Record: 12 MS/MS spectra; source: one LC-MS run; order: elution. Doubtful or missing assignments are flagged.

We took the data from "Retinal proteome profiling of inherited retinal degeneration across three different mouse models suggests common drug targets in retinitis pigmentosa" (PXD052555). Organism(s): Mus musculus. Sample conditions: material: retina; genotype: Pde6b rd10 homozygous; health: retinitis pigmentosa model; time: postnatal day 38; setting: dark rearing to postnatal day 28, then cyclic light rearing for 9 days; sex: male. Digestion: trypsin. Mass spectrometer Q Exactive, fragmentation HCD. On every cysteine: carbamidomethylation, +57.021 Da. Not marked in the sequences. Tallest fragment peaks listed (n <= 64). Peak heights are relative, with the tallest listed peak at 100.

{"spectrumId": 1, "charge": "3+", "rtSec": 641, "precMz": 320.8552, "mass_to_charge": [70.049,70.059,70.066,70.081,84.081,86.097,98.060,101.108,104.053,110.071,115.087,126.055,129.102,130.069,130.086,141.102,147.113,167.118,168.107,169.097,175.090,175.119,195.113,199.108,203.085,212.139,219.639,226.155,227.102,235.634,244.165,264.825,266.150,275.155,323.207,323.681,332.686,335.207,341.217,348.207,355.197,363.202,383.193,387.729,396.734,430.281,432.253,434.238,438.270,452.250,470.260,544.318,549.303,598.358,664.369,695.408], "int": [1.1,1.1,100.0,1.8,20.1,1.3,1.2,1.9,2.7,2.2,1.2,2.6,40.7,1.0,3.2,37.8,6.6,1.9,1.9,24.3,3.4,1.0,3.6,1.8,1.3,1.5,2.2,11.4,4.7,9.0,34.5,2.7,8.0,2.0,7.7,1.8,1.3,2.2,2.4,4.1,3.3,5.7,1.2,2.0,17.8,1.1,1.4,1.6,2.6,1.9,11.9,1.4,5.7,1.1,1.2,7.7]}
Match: AKPPPEPPK
Confidence in the match: 0.80
Close rivals: APKPPEPPK (0.15)
The order of two neighbouring residues is in doubt.
Observed mass: 959.544 Da
Interpreted peaks (first sequence): 70.066 imm(P), 84.081 imm(K-NH3), 101.108 imm(K), 129.102 y1-H2O, 130.086 y1-NH3, 147.113 y1, 167.118 PP-CO internal, 195.113 PP internal, 199.108 PE-CO internal, 226.155 y2-H2O, 227.102 PE internal, 235.634 y4(2+), 244.165 y2, 275.155 y5-H2O(2+), 323.207 y3-H2O, 323.681 y6-H2O(2+), 332.686 y6(2+), 341.217 y3, 452.250 y4-H2O, 470.260 y4, 549.303 y5-H2O, 664.369 y6
Probably mixed in: PAPPKPEPK [z=3] - 169.097 b2, 266.150 b3, 363.202 b4, 598.358 y5, 695.408 y6

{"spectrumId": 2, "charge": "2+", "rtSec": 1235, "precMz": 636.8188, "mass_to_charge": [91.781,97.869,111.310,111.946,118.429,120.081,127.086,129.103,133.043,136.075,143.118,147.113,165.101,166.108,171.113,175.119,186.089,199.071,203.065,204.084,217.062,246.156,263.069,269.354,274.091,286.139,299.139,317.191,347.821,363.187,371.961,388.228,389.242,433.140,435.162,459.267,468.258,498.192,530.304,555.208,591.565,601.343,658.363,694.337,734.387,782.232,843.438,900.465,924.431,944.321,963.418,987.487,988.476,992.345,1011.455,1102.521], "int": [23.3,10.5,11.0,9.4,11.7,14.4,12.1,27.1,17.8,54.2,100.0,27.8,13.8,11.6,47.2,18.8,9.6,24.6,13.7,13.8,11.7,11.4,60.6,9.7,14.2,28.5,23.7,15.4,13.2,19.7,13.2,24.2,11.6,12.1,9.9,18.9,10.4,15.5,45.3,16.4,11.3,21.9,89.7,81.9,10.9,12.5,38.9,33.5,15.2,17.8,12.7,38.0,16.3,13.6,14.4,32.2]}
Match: AVDSGGQGAAAAAAR
Confidence in the match: 0.99
Close rivals: none found
Modified residues: none
Protein: Ubiquitin carboxyl-terminal hydrolase MINDY-2 (Mindy2, Q6PDI6)
Observed mass: 1271.623 Da
Interpreted peaks: 143.118 a2, 171.113 b2, 175.119 y1, 186.089 GQ internal, 203.065 DS internal, 246.156 y2, 286.139 b3, 317.191 y3, 388.228 y4, 459.267 y5, 530.304 y6, 601.343 y7, 658.363 y8, 843.438 y10, 900.465 y11, 987.487 y12, 1102.521 y13
Probably mixed in: M(ox)DSTEPAYSEK [z=2] - 147.113 y1, 263.069 b2, 363.187 y3, 694.337 y6, 924.431 y8, 1011.455 y9

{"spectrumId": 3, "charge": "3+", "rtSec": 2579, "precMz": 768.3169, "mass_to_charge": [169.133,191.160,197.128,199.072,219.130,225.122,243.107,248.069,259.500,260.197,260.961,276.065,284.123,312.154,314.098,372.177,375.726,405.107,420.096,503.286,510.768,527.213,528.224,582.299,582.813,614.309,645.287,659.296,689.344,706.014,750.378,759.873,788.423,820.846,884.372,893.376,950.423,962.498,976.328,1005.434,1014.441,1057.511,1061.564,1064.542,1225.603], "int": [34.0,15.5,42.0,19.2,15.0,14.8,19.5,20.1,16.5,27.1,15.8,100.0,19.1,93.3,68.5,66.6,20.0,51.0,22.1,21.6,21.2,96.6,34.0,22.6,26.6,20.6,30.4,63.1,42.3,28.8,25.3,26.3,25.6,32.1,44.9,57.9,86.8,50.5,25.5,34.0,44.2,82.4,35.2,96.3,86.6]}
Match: DCELENQETHDQDGNEELK
Confidence in the match: 0.90
Close rivals: none found
Modified residues: only the fixed ones
Protein: SAFB-like transcription modulator (Sltm, Q8CH25)
Observed mass: 2301.929 Da
Interpreted peaks: 248.069 a2, 260.197 y2, 276.065 b2, 372.177 ELE internal, 405.107 b3, 614.309 y5-H2O, 689.344 y6, 884.372 y15-H2O(2+), 893.376 y15(2+), 1005.434 y17-H2O(2+), 1014.441 y17(2+)

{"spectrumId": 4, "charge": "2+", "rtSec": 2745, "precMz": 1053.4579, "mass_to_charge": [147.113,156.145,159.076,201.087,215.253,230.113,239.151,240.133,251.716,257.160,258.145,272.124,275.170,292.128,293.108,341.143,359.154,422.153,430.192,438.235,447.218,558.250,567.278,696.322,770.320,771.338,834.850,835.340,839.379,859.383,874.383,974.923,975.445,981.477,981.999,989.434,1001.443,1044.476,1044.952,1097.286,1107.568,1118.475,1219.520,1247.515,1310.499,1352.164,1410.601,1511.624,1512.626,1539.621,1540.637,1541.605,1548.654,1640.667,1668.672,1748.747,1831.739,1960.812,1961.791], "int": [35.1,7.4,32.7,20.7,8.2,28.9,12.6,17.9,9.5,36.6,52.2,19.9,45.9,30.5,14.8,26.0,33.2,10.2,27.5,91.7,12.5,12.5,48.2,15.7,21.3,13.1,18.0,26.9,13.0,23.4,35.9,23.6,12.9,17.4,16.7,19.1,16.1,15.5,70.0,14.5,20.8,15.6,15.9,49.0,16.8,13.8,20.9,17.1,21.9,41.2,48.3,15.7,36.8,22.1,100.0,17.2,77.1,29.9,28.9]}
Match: SAAEAQGMSREEYEEYQK
Confidence in the match: 0.99
Close rivals: none found
Modified residues: none
Protein: Complexin-3 (Cplx3, Q8R1B5)
Observed mass: 2104.901 Da
Interpreted peaks: 147.113 y1, 159.076 b2, 201.087 AE internal, 230.113 b3, 257.160 y2-H2O, 258.145 y2-NH3, 272.124 AAE internal, 275.170 y2, 292.128 YQ internal, 341.143 b4-H2O, 359.154 b4, 422.153 EEY internal, 430.192 b5, 438.235 y3, 558.250 b6, 567.278 y4, 696.322 y5, 770.320 b14(2+), 834.850 b15(2+), 859.383 y6, 874.383 y14(2+), 989.434 b10, 1001.443 y17-NH3(2+), 1044.952 p-NH3(2+), 1118.475 b11, 1247.515 b12, 1410.601 b13, 1539.621 b14, 1540.637 b14 13C, 1548.654 y12, 1668.672 b15, 1831.739 b16

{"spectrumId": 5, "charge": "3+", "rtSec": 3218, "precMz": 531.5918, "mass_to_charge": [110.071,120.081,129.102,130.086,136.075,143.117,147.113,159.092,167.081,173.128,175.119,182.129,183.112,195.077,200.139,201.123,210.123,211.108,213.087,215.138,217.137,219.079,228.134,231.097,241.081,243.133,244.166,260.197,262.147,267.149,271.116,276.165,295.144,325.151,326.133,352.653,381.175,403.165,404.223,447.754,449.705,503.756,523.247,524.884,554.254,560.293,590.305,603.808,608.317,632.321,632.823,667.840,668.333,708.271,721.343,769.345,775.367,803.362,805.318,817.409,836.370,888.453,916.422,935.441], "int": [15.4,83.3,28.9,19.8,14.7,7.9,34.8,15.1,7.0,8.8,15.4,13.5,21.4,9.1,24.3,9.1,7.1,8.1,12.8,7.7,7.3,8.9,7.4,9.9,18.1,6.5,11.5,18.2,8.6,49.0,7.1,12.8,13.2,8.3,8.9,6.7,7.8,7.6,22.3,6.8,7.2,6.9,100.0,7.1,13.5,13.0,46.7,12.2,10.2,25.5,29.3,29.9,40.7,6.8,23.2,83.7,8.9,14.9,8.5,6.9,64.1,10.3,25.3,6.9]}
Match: EEAGSLRNEESMLK
Confidence in the match: 0.99
Close rivals: none found
Modified residues: none
Protein: G protein-regulated inducer of neurite outgrowth 1 (Gprin1, Q3UNH4)
Observed mass: 1591.754 Da
Interpreted peaks: 129.102 y1-H2O, 130.086 y1-NH3, 147.113 y1, 231.097 a2, 241.081 b2-H2O, 260.197 y2, 503.756 y8(2+), 560.293 y9(2+), 603.808 y10(2+), 632.321 y11(2+), 632.823 y11(2+) 13C, 667.840 y12(2+)

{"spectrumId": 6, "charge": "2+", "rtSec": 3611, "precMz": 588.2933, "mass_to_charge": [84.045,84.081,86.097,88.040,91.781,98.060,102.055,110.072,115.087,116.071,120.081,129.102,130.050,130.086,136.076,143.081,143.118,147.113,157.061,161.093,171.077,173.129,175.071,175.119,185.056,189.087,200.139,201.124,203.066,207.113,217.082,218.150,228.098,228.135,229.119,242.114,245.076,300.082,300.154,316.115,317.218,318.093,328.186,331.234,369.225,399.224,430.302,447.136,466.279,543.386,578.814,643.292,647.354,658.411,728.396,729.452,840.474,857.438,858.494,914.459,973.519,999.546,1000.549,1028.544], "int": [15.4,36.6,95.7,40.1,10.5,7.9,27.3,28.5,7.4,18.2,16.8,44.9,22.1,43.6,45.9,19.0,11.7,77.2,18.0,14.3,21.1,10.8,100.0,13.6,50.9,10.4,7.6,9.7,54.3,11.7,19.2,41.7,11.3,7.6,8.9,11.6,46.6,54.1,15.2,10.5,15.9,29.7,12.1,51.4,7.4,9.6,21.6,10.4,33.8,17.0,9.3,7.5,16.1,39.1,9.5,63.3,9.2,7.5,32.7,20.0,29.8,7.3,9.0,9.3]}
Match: DSDEADLVLAK
Confidence in the match: 0.99
Close rivals: none found
Modified residues: none
Protein: Chromobox protein homolog 3 (Cbx3, P23198)
Observed mass: 1174.572 Da
Interpreted peaks: 84.045 imm(E-H2O), 84.081 imm(K-NH3), 86.097 imm(L/I), 88.040 a1, 102.055 imm(E), 129.102 y1-H2O, 130.086 y1-NH3, 147.113 y1, 175.071 a2, 185.056 b2-H2O, 200.139 y2-H2O, 201.124 y2-NH3, 203.066 b2, 217.082 DE-CO internal, 218.150 y2, 229.119 DL internal, 245.076 DE internal, 300.082 b3-H2O, 300.154 ADL internal, 316.115 DEA internal, 318.093 b3, 328.186 DLV internal, 331.234 y3, 399.224 ADLV internal, 430.302 y4, 447.136 b4, 543.386 y5, 658.411 y6, 729.452 y7, 840.474 y8-H2O, 858.494 y8, 973.519 y9
Probably mixed in: RDELTLEGIK [z=2] - 317.218 y3, 728.396 b6, 857.438 b7, 914.459 b8

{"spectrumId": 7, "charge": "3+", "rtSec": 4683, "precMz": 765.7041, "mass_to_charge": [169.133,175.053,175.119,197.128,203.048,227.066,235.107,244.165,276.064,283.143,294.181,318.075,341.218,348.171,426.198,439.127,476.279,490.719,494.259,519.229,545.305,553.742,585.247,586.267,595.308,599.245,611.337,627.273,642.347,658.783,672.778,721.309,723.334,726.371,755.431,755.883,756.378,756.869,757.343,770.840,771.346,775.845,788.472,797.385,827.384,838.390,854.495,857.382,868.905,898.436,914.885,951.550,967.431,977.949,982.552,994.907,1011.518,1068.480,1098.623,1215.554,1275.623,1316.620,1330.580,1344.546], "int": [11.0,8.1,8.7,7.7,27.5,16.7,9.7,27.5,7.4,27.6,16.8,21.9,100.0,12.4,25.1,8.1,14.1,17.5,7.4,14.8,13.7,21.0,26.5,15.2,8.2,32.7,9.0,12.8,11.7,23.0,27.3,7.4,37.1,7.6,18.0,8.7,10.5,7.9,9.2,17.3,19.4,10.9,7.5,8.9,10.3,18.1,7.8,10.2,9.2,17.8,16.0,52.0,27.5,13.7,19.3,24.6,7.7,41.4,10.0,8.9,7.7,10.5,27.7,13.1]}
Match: DRQWHQEGCFPVLTAEPPK
Confidence in the match: 0.99
Close rivals: none found
Modified residues: only the fixed ones
Protein: Beta-crystallin B1 (Crybb1, Q9WVJ5)
Observed mass: 2294.090 Da
Interpreted peaks: 169.133 PV-CO internal, 197.128 PV internal, 244.165 y2, 341.218 y3, 426.198 b6(2+), 476.279 y9(2+), 490.719 b7(2+), 519.229 b8(2+), 586.267 b4, 599.245 b9(2+), 611.337 PVLTAE internal, 642.347 y6, 672.778 b10(2+), 721.309 b11(2+), 723.334 b5, 755.431 y7, 770.840 b12(2+), 771.346 b12(2+) 13C, 827.384 b13(2+), 854.495 y8, 868.905 b14-H2O(2+), 951.550 y9, 977.949 b16(2+), 1098.623 y10, 1344.546 b10

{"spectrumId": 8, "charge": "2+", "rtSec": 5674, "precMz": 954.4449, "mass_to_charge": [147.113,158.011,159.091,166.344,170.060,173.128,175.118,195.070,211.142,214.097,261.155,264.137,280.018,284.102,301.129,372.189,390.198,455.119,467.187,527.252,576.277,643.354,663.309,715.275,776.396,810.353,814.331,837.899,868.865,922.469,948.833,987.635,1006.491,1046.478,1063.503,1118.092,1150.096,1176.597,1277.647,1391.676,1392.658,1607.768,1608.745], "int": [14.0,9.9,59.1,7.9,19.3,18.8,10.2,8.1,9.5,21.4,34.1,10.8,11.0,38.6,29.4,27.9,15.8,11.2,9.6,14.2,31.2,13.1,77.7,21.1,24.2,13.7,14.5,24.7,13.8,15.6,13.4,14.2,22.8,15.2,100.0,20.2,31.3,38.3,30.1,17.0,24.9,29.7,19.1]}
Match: WNTDNTLGTEISWENK
Confidence in the match: 0.99
Close rivals: none found
Modified residues: none
Protein: Non-selective voltage-gated ion channel VDAC3 (Vdac3, Q60931)
Observed mass: 1906.875 Da
Interpreted peaks: 147.113 y1, 159.091 imm(W), 261.155 y2, 284.102 b2-NH3, 301.129 b2, 372.189 y3-H2O, 390.198 y3, 576.277 y4, 663.309 y5, 715.275 b6-NH3, 776.396 y6, 1006.491 y8, 1046.478 y9-NH3, 1063.503 y9, 1176.597 y10, 1277.647 y11, 1391.676 y12, 1607.768 y14

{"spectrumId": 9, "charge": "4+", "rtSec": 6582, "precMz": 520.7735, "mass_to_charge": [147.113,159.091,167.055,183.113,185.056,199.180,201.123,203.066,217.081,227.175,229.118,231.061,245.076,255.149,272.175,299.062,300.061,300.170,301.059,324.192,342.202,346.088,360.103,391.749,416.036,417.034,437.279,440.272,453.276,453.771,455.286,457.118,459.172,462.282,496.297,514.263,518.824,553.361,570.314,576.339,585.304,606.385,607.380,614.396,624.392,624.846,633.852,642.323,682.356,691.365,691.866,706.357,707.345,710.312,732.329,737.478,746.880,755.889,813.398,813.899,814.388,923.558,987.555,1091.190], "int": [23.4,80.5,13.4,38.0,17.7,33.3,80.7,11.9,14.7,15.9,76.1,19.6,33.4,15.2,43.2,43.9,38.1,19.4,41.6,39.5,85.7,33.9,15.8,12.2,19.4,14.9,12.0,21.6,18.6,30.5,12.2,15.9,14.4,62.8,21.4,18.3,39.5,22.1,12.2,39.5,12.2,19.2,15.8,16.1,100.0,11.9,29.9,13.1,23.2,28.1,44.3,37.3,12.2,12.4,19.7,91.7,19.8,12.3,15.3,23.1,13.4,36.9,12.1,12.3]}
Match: EVLLDEDDDLWIALRHK
Confidence in the match: 0.99
Close rivals: none found
Modified residues: none
Protein: Syntaxin-binding protein 1 (Stxbp1, O08599)
Observed mass: 2079.065 Da
Interpreted peaks: 147.113 y1, 159.091 imm(W), 199.180 LL-CO internal, 201.123 a2, 203.066 DD-CO internal, 217.081 DE-CO internal, 227.175 LL internal, 229.118 b2, 231.061 DD internal, 245.076 DE internal, 272.175 LW-CO internal, 300.170 LW internal, 324.192 b3-H2O, 342.202 b3, 346.088 DDD internal, 360.103 DED internal, 437.279 b4-H2O, 440.272 y3, 453.771 y7-NH3(2+), 455.286 b4, 459.172 DDDL internal, 462.282 y7(2+), 518.824 y8(2+), 553.361 y4, 570.314 b5, 576.339 y9(2+), 624.392 y5, 624.846 y10-H2O(2+), 633.852 y10(2+), 682.356 y11-H2O(2+), 691.365 y11(2+), 691.866 y11(2+) 13C, 737.478 y6, 746.880 y12-H2O(2+), 755.889 y12(2+), 813.398 y13(2+), 813.899 y13(2+) 13C, 814.388 b7, 923.558 y7

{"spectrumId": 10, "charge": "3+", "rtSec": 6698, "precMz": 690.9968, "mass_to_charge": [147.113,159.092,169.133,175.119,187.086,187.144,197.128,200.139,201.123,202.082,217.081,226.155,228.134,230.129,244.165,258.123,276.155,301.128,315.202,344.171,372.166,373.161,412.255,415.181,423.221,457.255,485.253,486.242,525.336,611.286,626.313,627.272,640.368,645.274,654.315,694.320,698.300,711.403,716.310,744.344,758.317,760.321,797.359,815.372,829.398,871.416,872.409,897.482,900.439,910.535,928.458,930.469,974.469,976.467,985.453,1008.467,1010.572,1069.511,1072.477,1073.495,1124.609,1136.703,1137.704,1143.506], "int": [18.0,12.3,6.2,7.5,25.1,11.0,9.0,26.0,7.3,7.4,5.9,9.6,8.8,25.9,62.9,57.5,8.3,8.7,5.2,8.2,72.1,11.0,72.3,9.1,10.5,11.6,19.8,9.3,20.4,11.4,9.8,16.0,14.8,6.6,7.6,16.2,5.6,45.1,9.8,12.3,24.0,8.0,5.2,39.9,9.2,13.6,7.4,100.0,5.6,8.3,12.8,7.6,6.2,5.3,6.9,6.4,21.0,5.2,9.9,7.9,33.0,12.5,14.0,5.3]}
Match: VPSTETEALASNLMGM(ox)FEK
Confidence in the match: 0.60
Close rivals: VPSTETEALASNLM(ox)GMFEK (0.40)
Same sequence; the site is what is uncertain.
Protein: Rab GDP dissociation inhibitor alpha (Gdi1, P50396)
Observed mass: 2069.969 Da
Interpreted peaks (first sequence): 147.113 y1, 169.133 a2, 197.128 b2, 276.155 y2, 423.221 y3, 627.272 y5, 694.320 y6-CH4SO, 744.344 b7, 758.317 y6, 797.359 b8-H2O, 815.372 b8, 871.416 y7, 928.458 b9, 985.453 y8, 1072.477 y9, 1143.506 y10
Probably mixed in: AWNIWADIPAPK [z=2] - 244.165 y2, 258.123 b2, 315.202 y3, 372.166 b3, 412.255 y4, 485.253 b4, 525.336 y5, 640.368 y6, 711.403 y7, 897.482 y8, 1124.609 y10

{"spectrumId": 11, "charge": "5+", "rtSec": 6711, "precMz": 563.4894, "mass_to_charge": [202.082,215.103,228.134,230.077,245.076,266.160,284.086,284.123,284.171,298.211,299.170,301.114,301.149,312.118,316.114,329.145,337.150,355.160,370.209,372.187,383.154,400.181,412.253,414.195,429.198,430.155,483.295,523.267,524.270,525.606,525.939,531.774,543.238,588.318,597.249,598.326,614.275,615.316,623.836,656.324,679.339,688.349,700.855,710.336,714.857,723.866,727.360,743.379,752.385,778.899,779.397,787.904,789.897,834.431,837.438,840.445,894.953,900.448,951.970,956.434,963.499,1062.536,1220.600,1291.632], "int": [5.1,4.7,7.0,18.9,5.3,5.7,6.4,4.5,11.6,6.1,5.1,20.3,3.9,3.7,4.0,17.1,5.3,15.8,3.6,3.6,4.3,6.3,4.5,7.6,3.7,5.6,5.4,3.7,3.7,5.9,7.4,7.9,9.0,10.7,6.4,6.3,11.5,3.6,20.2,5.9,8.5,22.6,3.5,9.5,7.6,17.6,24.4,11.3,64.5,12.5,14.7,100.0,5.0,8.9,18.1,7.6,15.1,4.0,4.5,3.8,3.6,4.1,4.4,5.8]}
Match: ALINADELANDVAGAEALLDRHQEHK
Confidence in the match: 0.99
Close rivals: none found
Modified residues: none
Protein: Spectrin alpha chain, non-erythrocytic 1 (Sptan1, P16546)
Observed mass: 2812.411 Da
Interpreted peaks: 202.082 ND-CO internal, 215.103 DV internal, 228.134 IN internal, 230.077 ND internal, 245.076 DE internal, 266.160 y2-H2O, 284.171 y2, 298.211 b3, 299.170 INA internal, 301.114 NAD internal, 316.114 ADE internal, 329.145 NDV internal, 400.181 ANDV internal, 412.253 b4, 414.195 INAD internal, 429.198 ADEL internal, 430.155 NADE internal, 483.295 b5, 523.267 y4-H2O, 525.606 y14(3+), 525.939 y14(3+) 13C, 531.774 y8(2+), 588.318 y9(2+), 615.316 y10-NH3(2+), 623.836 y10(2+), 688.349 y11(2+), 710.336 b7-NH3, 727.360 b7, 743.379 y13-H2O(2+), 752.385 y13(2+), 778.899 y14-H2O(2+), 779.397 y14-NH3(2+), 787.904 y14(2+), 834.431 y6, 837.438 y15(2+), 840.445 b8, 894.953 y16(2+), 951.970 y17(2+), 1062.536 y8

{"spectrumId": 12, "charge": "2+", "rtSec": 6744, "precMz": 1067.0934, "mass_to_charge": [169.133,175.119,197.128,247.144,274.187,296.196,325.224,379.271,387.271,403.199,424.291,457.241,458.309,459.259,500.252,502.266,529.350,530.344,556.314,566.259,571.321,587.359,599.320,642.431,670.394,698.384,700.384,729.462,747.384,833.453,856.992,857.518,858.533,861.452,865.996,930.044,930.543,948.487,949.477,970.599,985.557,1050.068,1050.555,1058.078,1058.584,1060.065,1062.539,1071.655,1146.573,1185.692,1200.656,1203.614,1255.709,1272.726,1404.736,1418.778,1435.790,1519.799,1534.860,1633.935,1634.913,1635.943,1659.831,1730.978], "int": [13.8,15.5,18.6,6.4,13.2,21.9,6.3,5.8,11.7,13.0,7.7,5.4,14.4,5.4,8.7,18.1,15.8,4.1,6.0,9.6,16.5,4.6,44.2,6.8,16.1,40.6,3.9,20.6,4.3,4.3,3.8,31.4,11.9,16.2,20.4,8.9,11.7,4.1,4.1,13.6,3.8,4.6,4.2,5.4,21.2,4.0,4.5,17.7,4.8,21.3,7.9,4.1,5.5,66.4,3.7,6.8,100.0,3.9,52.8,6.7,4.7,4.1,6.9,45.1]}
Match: (pyro)-QYKPVVYSNTIQSLAAIVR
Confidence in the match: 0.99
Close rivals: none found
Modified residues: cyclisation to pyroglutamate on the N-terminus
Protein: Guanine nucleotide-binding protein G(o) subunit alpha (Gnao1, P18872)
Observed mass: 2132.172 Da
Interpreted peaks: 169.133 PV-CO internal, 175.119 y1, 197.128 PV internal, 274.187 y2, 296.196 PVV internal, 325.224 KPV internal, 387.271 y3, 403.199 b3, 424.291 KPVV internal, 457.241 NTIQ internal, 458.309 y4, 459.259 PVVY internal, 500.252 b4, 529.350 y5, 571.321 a5, 599.320 b5, 642.431 y6, 670.394 a6, 698.384 b6, 729.462 y7, 833.453 a7, 856.992 y16-H2O(2+), 857.518 y8, 861.452 b7, 865.996 y16(2+), 930.044 y17(2+), 930.543 y17(2+) 13C, 948.487 b8, 970.599 y9, 1058.078 p-H2O(2+), 1058.584 p-NH3(2+), 1062.539 b9, 1071.655 y10, 1185.692 y11, 1255.709 y12-NH3, 1272.726 y12, 1404.736 b12, 1418.778 y13-NH3, 1435.790 y13, 1534.860 y14, 1633.935 y15, 1730.978 y16